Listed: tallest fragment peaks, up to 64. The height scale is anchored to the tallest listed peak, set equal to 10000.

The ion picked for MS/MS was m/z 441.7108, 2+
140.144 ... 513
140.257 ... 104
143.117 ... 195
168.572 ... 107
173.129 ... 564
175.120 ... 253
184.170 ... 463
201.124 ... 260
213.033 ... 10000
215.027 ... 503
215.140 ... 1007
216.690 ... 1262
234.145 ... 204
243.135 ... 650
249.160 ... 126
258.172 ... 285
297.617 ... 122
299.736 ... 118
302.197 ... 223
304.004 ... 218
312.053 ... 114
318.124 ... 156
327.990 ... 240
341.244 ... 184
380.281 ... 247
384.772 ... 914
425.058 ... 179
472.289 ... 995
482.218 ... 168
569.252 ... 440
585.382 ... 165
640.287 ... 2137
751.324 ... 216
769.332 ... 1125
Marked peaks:
640.287	y5
769.332	y6
215.140	a2
243.135	b2
569.252	y4
175.120	y1
751.324	y6-H2O
482.218	y3
318.124	y2-NH3
Possible identities:
  IEASFC(cam)R, probability 99%
Elemental formula: C37H59N11O12S | Theoretical neutral mass: 881.4065 Da | Cleavages seen: 5 of 6 | From protein: Guanine nucleotide-binding protein subunit gamma (gng3, Q90Z40) | Location: 25-31 | Protein's organism: Danio rerio | Neutral mass: 881.407 Da | Order not fixed by the main ion series: F5-C6

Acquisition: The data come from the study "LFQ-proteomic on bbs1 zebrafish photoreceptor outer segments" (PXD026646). The biological source of the sample is Danio rerio. Experimental condition: material: photoreceptor outer segments (retina); genotype: wild type sibling; time: adult, 5 months; extract: sucrose gradient enriched outer segments. Digestion: trypsin. Mass spectrometer: Q Exactive HF. Fragmentation method: HCD.